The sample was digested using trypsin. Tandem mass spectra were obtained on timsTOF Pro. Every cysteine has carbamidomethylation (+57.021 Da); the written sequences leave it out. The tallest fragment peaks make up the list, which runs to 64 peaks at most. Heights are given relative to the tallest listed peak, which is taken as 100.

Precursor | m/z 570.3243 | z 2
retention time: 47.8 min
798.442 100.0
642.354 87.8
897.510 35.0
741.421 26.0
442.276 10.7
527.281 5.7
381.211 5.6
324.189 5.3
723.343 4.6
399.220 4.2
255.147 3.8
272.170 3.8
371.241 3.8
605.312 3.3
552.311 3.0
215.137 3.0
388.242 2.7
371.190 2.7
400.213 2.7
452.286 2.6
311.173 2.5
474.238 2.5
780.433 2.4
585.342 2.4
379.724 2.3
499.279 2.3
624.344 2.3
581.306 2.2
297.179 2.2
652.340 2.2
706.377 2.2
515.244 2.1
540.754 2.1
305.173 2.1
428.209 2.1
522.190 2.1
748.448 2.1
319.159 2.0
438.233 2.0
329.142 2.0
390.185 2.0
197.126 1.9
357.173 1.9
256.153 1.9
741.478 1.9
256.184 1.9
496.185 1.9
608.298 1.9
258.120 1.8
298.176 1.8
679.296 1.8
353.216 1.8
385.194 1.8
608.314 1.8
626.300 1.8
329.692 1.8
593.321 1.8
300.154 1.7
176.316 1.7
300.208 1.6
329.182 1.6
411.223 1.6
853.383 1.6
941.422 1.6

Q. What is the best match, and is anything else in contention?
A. ELVGVAEAVPR, secure

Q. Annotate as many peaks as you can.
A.
y2	272.170
y3	371.241
y4	442.276
y6	642.354
y7	741.421
y8	798.442
y9	897.510
b4	399.220
y2-NH3	255.147
y6-H2O	624.344
y8-H2O	780.433
b3-H2O	324.189
b4-H2O	381.211
a2	215.137
int VP	197.126
int VAE	300.154
int GVAE	357.173
int VAEA	371.190